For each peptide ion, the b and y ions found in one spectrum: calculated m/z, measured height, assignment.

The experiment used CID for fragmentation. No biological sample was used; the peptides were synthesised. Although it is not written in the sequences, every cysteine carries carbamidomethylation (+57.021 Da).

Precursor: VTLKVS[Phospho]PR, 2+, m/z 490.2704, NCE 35
mz:175.12 int:5 assignment:y1
mz:201.12 int:3 assignment:b2
mz:272.17 int:60 assignment:y2
mz:390.21 int:10 assignment:y6++
mz:439.17 int:4 assignment:y3
mz:440.74 int:100 assignment:y7++
mz:442.30 int:42 assignment:b4
mz:538.24 int:9 assignment:y4
mz:541.37 int:3 assignment:b5
mz:666.33 int:6 assignment:y5
mz:708.37 int:7 assignment:b6
mz:779.42 int:6 assignment:y6
mz:805.42 int:1 assignment:b7

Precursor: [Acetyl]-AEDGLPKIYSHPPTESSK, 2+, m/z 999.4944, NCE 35
mz:321.18 int:3 assignment:y3
mz:358.12 int:3 assignment:b3
mz:415.15 int:13 assignment:b4
mz:450.22 int:1 assignment:y4
mz:528.23 int:5 assignment:b5
mz:551.27 int:2 assignment:y5
mz:623.31 int:1 assignment:y11++
mz:648.32 int:9 assignment:y6
mz:687.36 int:1 assignment:y12++
mz:735.88 int:50 assignment:y13++
mz:745.37 int:100 assignment:y7
mz:753.38 int:1 assignment:b7
mz:774.89 int:1 assignment:b14++
mz:792.43 int:2 assignment:y14++
mz:820.94 int:48 assignment:y15++
mz:839.41 int:8 assignment:b15++
mz:866.46 int:10 assignment:b8
mz:878.45 int:12 assignment:y16++
mz:882.43 int:9 assignment:y8
mz:926.44 int:4 assignment:b17++
mz:942.97 int:3 assignment:y17++
mz:969.46 int:12 assignment:y9
mz:1029.53 int:2 assignment:b9
mz:1132.53 int:29 assignment:y10
mz:1245.61 int:14 assignment:y11
mz:1253.62 int:53 assignment:b11
mz:1350.67 int:4 assignment:b12
mz:1373.71 int:3 assignment:y12
mz:1470.76 int:38 assignment:y13
mz:1677.81 int:2 assignment:b15

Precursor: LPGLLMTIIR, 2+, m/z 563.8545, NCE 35
mz:211.14 int:2 assignment:b2
mz:268.17 int:10 assignment:b3
mz:288.20 int:2 assignment:y2
mz:381.25 int:12 assignment:b4
mz:401.29 int:3 assignment:y3
mz:494.33 int:8 assignment:b5
mz:502.33 int:11 assignment:y4
mz:507.31 int:100 assignment:y9++
mz:625.37 int:3 assignment:b6
mz:633.38 int:28 assignment:y5
mz:726.42 int:1 assignment:b7
mz:746.46 int:37 assignment:y6
mz:839.51 int:2 assignment:b8
mz:859.54 int:4 assignment:y7
mz:916.56 int:24 assignment:y8
mz:952.59 int:1 assignment:b9
mz:1013.62 int:3 assignment:y9

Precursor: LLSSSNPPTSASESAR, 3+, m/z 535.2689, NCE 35
mz:227.18 int:25 assignment:b2
mz:275.14 int:3 assignment:y5++
mz:314.21 int:6 assignment:b3
mz:333.19 int:9 assignment:y3
mz:354.17 int:6 assignment:y7++
mz:462.23 int:16 assignment:y4
mz:488.27 int:3 assignment:b5
mz:501.75 int:78 assignment:y10++
mz:549.26 int:53 assignment:y5
mz:558.77 int:3 assignment:y11++
mz:602.31 int:41 assignment:b6
mz:620.30 int:9 assignment:y6
mz:645.80 int:6 assignment:y13++
mz:689.32 int:100 assignment:y14++
mz:707.33 int:9 assignment:y7
mz:745.86 int:6 assignment:y15++
mz:808.38 int:3 assignment:y8
mz:897.47 int:3 assignment:b9
mz:905.43 int:3 assignment:y9
mz:984.50 int:3 assignment:b10

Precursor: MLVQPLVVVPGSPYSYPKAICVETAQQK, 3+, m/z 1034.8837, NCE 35
mz:344.20 int:2 assignment:b3
mz:472.26 int:4 assignment:b4
mz:682.40 int:2 assignment:b6
mz:781.46 int:6 assignment:b7
mz:880.53 int:5 assignment:b8
mz:941.97 int:3 assignment:y16++
mz:963.46 int:1 assignment:y8
mz:979.60 int:6 assignment:b9
mz:985.49 int:2 assignment:y17++
mz:1014.00 int:4 assignment:y18++
mz:1062.53 int:59 assignment:y19++
mz:1112.06 int:32 assignment:y20++
mz:1161.59 int:51 assignment:y21++
mz:1211.13 int:15 assignment:y22++
mz:1267.67 int:6 assignment:y23++
mz:1316.20 int:100 assignment:y24++
mz:1317.76 int:7 assignment:b13
mz:1372.73 int:3 assignment:y12
mz:1380.23 int:5 assignment:y25++
mz:1429.76 int:2 assignment:y26++

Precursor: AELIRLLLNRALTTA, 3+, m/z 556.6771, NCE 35
mz:191.10 int:5 assignment:y2
mz:201.09 int:3 assignment:b2
mz:292.15 int:19 assignment:y3
mz:405.23 int:8 assignment:y4
mz:461.81 int:5 assignment:b8++
mz:476.27 int:3 assignment:y5
mz:596.88 int:8 assignment:b10++
mz:621.39 int:2 assignment:y11++
mz:632.37 int:13 assignment:y6
mz:677.93 int:6 assignment:y12++
mz:688.94 int:100 assignment:b12++
mz:696.44 int:2 assignment:b6
mz:734.47 int:16 assignment:y13++
mz:739.46 int:32 assignment:b13++
mz:746.42 int:3 assignment:y7
mz:789.99 int:60 assignment:b14++
mz:859.50 int:5 assignment:y8